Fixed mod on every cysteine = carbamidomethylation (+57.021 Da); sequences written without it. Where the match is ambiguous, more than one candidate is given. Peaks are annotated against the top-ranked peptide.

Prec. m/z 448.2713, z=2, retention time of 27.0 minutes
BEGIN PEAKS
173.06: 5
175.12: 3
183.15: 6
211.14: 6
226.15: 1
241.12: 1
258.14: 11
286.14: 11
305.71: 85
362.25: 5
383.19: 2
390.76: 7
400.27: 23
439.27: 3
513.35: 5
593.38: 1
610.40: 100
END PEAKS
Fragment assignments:
173.06 → b2
175.12 → y1
183.15 → internal-LP-CO
211.14 → internal-LP
226.15 → internal-PK
258.14 → a3
286.14 → b3
305.71 → y5++
362.25 → y6++
383.19 → b4
390.76 → y7++
400.27 → y3
439.27 → parent-H2O++
513.35 → y4
593.38 → y5-NH3
610.40 → y5
Leading candidate: DGLPLPKR 99%
Cleavages seen: 6 of 7 | Stretches of unproven order: P6-K7

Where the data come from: The experiment used HCD for fragmentation. Sample: chemically synthesised peptides.